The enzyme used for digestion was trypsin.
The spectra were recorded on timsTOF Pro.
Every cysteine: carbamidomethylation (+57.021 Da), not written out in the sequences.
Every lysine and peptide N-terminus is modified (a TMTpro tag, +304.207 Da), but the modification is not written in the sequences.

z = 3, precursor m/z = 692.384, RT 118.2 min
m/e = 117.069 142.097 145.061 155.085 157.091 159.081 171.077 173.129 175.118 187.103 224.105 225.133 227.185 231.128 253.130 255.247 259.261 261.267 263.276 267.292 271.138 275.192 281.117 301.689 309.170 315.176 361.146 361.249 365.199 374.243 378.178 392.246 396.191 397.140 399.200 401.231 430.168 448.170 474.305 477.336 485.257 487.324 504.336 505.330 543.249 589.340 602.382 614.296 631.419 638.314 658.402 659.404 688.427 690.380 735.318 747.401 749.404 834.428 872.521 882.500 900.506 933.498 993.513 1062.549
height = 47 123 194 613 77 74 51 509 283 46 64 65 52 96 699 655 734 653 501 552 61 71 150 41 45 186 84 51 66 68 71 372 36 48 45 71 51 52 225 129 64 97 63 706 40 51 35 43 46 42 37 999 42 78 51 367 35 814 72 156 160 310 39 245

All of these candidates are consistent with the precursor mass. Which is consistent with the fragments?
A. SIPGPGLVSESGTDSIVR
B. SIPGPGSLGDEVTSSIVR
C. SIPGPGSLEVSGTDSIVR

Result: C, SIPGPGSLEVSGTDSIVR.

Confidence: secure, 99%
Peak labels:
145.061	int GS
175.118	y1
365.199	y7-H2O++
392.246	b1
474.305	y4
477.336	a2
487.324	b2-H2O
505.330	b2
589.340	y5
602.382	b3
659.404	b4
690.380	y6
747.401	y7
834.428	y8
872.521	a7
882.500	b7-H2O
900.506	b7
933.498	y9
1062.549	y10